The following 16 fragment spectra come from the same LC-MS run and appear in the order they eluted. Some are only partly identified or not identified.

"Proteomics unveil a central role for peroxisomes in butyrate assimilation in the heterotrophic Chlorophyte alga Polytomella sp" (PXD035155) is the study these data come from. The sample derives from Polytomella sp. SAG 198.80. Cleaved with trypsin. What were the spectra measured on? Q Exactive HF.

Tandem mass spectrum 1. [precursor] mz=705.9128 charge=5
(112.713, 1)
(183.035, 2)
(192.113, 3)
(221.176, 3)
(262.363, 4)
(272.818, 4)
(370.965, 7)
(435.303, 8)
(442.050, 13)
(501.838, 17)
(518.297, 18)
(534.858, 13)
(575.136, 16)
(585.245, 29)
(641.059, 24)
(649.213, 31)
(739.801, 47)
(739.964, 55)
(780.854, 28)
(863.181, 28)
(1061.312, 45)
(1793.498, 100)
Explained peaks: no ion series assigned
Possible peptides: unidentified
Precursor neutral mass: 3524.528 Da

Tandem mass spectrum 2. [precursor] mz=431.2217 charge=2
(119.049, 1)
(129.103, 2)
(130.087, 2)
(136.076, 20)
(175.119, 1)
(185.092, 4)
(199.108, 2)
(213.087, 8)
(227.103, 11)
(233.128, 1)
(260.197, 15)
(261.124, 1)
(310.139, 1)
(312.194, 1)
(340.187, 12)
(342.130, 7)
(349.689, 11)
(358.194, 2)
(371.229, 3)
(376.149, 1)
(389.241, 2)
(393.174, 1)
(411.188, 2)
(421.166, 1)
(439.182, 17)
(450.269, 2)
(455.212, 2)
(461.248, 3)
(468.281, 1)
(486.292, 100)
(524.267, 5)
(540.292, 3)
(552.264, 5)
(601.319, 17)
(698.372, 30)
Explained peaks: [(260.197, "y2 +LK"), (213.087, "b2 +DP"), (342.130, "b3 +E"), (129.103, "y1-H2O"), (130.087, "y1-NH3"), (185.092, "a2")]
Possible peptides:
#1 DPEM[+15.9949]ILK, probability 0.35
Precursor neutral mass: 860.429 Da

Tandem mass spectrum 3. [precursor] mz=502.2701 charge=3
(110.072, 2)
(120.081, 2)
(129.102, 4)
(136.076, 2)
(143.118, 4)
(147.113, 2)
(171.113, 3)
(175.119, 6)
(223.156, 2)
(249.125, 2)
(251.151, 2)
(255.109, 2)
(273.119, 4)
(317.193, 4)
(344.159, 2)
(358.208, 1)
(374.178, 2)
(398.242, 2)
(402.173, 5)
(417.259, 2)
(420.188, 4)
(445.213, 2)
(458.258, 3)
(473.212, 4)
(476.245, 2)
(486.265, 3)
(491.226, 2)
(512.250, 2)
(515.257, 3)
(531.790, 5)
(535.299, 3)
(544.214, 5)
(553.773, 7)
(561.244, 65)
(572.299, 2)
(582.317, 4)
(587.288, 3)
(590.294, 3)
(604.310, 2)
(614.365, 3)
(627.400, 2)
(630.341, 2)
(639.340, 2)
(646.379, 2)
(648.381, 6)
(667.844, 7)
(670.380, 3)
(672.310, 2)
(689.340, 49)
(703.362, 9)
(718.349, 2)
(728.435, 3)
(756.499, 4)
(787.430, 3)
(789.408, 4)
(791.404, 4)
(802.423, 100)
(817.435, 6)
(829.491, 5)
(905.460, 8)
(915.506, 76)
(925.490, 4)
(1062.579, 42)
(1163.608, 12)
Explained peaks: no ion series assigned
Possible peptides: none found
Precursor neutral mass: 1503.788 Da

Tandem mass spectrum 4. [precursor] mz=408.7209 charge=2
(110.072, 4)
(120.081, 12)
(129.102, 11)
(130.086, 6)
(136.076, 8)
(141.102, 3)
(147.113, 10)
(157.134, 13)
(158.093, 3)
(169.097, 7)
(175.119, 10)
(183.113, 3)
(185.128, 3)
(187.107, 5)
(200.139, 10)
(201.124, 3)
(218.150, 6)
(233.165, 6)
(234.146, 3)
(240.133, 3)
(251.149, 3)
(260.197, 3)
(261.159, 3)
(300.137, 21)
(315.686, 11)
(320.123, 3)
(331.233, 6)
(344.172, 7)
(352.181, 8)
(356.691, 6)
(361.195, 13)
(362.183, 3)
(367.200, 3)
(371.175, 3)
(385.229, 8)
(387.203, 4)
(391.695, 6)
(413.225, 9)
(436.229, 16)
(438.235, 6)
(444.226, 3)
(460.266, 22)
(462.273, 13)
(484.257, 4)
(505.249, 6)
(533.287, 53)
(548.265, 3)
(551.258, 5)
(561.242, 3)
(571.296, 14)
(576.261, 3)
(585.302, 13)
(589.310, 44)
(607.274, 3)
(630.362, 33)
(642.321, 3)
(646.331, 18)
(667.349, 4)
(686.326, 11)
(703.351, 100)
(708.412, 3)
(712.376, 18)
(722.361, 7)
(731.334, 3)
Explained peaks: [(175.119, "y1 +R"), (460.266, "y3 +RE"), (589.310, "y4 +E"), (646.331, "y5 +G"), (703.351, "y6 +G"), (352.181, "y6^2"), (642.321, "b6"), (158.093, "y1-NH3"), (571.296, "y4-H2O"), (686.326, "y6-NH3"), (200.139, "a3")]
Possible peptides:
#1 IGGERER, probability 0.80
Precursor neutral mass: 815.427 Da

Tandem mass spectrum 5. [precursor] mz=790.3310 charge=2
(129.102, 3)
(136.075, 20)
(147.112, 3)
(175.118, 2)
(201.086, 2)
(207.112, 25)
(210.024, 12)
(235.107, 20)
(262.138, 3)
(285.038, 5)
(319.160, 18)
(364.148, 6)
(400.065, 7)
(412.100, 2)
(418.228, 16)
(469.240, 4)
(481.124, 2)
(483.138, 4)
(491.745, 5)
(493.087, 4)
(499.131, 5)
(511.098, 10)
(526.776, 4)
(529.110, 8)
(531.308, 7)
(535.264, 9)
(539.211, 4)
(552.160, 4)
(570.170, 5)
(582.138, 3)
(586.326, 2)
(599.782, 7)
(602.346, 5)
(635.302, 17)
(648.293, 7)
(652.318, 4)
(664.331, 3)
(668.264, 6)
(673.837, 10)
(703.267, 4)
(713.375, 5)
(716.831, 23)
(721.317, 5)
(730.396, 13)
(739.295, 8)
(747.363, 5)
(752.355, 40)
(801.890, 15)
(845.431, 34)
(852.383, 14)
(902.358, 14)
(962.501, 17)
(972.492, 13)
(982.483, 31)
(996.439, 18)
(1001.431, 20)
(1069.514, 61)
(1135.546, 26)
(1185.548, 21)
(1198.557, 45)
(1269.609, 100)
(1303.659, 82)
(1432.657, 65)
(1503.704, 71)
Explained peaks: no ion series assigned
Possible peptides: unknown
Precursor neutral mass: 1578.647 Da

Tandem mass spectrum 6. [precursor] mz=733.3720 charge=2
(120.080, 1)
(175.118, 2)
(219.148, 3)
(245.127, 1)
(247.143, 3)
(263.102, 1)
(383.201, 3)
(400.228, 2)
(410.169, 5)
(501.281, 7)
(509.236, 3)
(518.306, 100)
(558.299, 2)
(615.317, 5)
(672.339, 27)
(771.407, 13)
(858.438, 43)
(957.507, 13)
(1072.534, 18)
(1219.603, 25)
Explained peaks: no ion series assigned
Possible peptides: no reliable match
Precursor neutral mass: 1464.729 Da

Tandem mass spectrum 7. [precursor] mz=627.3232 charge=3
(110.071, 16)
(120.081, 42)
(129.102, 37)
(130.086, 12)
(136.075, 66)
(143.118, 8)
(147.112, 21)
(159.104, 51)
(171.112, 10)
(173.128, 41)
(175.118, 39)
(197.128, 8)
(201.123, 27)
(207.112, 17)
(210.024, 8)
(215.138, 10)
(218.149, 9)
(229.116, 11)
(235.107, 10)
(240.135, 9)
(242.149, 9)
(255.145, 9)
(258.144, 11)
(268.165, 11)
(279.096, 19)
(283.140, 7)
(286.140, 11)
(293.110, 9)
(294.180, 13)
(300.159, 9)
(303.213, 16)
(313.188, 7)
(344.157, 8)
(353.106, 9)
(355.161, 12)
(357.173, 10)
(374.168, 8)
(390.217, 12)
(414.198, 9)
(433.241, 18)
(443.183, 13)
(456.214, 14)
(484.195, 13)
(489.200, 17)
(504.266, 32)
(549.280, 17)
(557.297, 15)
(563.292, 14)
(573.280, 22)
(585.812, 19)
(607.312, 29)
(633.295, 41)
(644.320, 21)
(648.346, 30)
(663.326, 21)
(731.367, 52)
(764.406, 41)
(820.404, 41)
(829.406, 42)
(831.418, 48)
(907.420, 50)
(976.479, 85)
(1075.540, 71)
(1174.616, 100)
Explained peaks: no ion series assigned
Possible peptides: no reliable match
Precursor neutral mass: 1878.948 Da

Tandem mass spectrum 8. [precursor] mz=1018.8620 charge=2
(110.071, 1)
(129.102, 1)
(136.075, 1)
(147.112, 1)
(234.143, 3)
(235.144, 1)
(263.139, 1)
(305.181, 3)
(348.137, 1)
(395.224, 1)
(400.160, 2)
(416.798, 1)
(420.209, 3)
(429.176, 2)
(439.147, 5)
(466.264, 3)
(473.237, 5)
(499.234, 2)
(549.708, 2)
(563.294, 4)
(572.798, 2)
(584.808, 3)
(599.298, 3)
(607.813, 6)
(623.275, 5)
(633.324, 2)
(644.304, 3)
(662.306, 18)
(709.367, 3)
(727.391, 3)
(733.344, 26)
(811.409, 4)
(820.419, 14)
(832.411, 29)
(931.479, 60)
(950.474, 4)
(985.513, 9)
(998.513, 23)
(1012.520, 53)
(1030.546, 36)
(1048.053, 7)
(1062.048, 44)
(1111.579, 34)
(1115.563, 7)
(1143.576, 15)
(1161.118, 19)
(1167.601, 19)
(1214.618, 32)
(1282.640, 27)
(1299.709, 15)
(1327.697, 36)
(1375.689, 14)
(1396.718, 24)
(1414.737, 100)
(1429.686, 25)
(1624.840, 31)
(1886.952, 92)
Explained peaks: no ion series assigned
Possible peptides: no peptide assigned
Precursor neutral mass: 2035.709 Da

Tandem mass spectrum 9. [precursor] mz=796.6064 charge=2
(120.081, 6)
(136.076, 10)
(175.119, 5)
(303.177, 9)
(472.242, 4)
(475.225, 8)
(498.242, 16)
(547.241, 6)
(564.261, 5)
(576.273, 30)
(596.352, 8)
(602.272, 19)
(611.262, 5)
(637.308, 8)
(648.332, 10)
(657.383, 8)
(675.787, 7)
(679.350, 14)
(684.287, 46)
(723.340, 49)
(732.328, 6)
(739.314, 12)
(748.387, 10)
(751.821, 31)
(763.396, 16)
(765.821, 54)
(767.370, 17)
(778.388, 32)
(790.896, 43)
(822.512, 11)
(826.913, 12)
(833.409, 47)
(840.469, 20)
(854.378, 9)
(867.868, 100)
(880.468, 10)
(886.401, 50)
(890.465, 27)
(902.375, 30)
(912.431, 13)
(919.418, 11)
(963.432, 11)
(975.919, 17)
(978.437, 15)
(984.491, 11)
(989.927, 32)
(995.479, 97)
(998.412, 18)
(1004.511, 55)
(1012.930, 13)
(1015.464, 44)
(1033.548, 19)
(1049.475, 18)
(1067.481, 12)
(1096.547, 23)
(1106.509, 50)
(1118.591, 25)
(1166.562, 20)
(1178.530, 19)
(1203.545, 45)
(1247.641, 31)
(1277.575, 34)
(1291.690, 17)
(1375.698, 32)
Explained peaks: no ion series assigned
Possible peptides: unknown
Precursor neutral mass: 1591.198 Da

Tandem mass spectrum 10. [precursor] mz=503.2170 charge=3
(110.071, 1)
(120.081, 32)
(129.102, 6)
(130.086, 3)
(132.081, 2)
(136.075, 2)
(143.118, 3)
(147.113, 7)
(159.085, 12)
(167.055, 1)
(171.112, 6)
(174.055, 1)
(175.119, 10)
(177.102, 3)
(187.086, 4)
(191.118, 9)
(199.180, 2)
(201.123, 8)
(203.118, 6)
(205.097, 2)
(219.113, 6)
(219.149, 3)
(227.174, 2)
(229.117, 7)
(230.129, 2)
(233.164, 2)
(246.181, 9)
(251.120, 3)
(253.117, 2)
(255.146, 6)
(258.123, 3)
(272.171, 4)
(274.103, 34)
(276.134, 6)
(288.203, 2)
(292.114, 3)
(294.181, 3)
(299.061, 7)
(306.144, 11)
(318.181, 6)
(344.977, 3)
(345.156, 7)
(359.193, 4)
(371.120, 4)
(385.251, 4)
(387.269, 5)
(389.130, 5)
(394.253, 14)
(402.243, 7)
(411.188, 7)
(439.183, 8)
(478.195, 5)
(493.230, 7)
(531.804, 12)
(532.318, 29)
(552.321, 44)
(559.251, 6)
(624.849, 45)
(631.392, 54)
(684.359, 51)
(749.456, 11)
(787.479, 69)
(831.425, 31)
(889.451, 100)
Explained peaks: no ion series assigned
Possible peptides: unassigned
Precursor neutral mass: 1506.629 Da

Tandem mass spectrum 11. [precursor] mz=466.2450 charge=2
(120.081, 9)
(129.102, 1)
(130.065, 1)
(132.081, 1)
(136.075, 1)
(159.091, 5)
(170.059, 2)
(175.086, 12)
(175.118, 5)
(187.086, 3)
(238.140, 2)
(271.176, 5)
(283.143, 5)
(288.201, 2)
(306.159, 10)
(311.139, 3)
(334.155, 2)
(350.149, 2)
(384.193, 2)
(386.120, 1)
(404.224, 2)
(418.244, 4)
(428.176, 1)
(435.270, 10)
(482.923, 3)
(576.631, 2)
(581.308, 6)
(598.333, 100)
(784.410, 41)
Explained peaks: no ion series assigned
Possible peptides: no peptide assigned
Precursor neutral mass: 930.475 Da

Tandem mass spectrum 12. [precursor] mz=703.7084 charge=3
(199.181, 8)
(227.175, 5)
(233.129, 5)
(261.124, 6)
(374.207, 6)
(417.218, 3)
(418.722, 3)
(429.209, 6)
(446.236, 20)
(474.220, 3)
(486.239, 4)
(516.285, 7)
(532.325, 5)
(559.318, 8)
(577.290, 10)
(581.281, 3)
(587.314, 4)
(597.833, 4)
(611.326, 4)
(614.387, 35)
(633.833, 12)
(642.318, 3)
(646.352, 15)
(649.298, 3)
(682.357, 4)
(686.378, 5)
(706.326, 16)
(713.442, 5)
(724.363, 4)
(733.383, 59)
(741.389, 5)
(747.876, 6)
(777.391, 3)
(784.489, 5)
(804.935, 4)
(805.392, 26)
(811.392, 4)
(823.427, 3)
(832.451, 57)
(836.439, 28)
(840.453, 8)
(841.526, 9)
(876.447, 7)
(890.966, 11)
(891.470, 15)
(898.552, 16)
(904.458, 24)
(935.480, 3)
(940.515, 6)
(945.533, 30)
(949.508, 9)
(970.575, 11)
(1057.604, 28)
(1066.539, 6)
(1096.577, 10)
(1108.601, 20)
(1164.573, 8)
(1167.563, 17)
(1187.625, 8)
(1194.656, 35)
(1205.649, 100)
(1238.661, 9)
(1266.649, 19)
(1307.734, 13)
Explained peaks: no ion series assigned
Possible peptides: unidentified
Precursor neutral mass: 2108.103 Da
Several fragments fit a peptide of similar m/z: LLVTASDVIHSWAVPSLGIK (3+), giving b2 227.175, y6 614.387, y8 784.489, y9 970.575, y10 1057.604, y11 1194.656

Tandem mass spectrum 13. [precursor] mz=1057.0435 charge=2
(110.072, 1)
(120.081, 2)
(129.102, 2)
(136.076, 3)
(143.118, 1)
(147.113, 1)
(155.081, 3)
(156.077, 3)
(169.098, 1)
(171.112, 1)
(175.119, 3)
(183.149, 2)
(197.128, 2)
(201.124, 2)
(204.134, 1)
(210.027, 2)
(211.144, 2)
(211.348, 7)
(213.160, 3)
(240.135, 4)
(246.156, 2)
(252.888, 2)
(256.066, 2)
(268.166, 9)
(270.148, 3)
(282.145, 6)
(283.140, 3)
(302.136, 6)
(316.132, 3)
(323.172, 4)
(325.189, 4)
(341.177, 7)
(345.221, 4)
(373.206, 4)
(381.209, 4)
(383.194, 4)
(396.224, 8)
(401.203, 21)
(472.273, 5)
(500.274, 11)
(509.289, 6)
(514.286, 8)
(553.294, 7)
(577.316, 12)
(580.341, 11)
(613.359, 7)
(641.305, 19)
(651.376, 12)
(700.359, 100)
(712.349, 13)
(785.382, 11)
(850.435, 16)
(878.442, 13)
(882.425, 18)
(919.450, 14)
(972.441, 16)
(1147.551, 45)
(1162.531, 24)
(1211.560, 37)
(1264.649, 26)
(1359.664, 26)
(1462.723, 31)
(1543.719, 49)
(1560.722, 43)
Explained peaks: no ion series assigned
Possible peptides: no reliable match
Precursor neutral mass: 2112.072 Da

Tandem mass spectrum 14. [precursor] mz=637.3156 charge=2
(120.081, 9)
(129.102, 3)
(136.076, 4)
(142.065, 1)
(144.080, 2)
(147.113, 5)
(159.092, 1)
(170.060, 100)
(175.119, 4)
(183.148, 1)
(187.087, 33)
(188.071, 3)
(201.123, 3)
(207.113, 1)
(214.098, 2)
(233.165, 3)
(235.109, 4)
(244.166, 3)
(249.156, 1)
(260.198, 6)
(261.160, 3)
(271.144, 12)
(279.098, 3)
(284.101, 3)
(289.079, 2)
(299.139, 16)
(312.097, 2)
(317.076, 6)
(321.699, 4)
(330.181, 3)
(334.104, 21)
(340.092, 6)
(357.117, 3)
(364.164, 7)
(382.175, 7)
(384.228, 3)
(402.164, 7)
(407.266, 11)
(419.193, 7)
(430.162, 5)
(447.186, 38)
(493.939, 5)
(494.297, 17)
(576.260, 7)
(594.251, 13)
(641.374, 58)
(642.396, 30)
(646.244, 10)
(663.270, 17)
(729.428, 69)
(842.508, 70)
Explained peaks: no ion series assigned
Possible peptides: none found
Precursor neutral mass: 1272.617 Da

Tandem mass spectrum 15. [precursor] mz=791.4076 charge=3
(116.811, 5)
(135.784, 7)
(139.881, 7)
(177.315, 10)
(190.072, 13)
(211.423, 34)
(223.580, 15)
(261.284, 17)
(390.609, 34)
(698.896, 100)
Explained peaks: [(698.896, "y11^2")]
Possible peptides:
#1 IDVGMSLEMLNRPAEWLEIR, probability 0.55
Precursor neutral mass: 2371.201 Da

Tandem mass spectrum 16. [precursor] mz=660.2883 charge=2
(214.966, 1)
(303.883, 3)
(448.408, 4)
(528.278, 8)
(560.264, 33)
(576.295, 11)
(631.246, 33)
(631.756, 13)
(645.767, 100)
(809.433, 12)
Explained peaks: [(631.246, "b5")]
Possible peptides:
#1 EEEKDEQQER, probability 0.35
Precursor neutral mass: 1318.562 Da